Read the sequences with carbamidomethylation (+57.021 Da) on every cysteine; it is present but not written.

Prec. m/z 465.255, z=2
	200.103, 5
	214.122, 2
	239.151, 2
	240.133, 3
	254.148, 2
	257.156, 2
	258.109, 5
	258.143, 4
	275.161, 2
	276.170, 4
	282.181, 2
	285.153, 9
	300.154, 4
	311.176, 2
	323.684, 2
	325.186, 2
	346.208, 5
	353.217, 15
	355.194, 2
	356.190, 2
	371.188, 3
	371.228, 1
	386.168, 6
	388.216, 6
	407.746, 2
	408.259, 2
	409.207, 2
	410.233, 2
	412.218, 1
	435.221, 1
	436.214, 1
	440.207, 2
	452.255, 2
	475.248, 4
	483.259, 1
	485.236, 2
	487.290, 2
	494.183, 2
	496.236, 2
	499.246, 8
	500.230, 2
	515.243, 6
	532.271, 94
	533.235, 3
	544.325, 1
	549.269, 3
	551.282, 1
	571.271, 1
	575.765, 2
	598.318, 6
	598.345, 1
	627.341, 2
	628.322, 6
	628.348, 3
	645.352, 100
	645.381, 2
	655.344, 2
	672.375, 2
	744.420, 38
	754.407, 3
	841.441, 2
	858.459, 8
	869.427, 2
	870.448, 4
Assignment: ANVLGEAQK
ID confidence: 0.99
PTMs: none
Calculated mass: 928.4978 Da
Share of listed intensity explained: 72%
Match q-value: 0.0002
From protein: Immunoglobulin G-binding protein A (spa, P38507)
Peptide ends: one end was not made by the enzyme
Order not shown by the fragments: Q8-K9
Fragment ions: y6+ = 645.352; y5+ = 532.271; y7+ = 744.420; b3+ = 285.153; y8+ = 858.459; y5-NH3+ = 515.243; y6-NH3+ = 628.322; y3+ = 346.208; internal GEA = 258.109; internal AQ = 200.103; internal LGE = 300.154; y4+ = 475.248; y2-NH3+ = 258.143; internal LGEA = 371.188; b7+ = 655.344; y6-H2O+ = 627.341; a3+ = 257.156; y8-NH3+ = 841.441

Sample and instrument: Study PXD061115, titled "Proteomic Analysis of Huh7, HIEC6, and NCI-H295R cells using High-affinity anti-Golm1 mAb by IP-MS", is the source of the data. The sample was taken from Homo sapiens. Sample details: strain: NCI-H295R; treatment: anti-Golm1 (GP73) antibody pull-down; extract: immunoprecipitation. For digestion, trypsin was used. Recorded on Bruker Daltonics timsTOF series.